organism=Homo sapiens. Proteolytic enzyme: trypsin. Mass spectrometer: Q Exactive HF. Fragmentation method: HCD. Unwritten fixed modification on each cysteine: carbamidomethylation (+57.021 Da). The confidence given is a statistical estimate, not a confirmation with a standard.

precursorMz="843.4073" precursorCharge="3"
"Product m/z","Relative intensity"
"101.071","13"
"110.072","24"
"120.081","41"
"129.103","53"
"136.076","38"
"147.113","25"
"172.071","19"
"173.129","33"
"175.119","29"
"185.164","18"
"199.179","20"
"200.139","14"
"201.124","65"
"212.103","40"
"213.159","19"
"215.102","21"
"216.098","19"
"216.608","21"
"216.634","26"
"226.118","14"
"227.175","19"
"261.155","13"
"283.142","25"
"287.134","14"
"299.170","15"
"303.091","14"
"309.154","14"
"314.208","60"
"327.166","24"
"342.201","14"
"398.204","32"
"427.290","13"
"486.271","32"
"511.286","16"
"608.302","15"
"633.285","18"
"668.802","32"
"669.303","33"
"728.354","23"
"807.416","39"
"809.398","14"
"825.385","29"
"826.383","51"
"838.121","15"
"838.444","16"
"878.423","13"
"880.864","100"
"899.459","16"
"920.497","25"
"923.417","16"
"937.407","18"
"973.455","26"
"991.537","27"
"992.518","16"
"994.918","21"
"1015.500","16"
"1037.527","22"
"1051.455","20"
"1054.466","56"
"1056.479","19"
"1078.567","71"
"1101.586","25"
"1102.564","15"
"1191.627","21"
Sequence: SLLILDIPDDCEEHEFQEAVR (0.90)
Share of listed intensity explained: 28%
Bond coverage: 8 of 20
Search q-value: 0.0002
From protein: Paraneoplastic antigen Ma6F (PNMA6F, A0A0J9YX94)
Measured neutral mass: 2527.200 Da
Order taken from the database: S1-L2, P8-E13, H14-V20
Peak annotations: 175.119 is y1; 1015.500 is y8; 880.864 is y14^2; 937.407 is y15^2; 994.918 is y16^2; 1051.455 is y17^2; 201.124 is b2; 314.208 is b3; 427.290 is b4; 173.129 is a2; 342.201 is int ILD; 101.071 is imm Q; 110.072 is imm H; 120.081 is imm F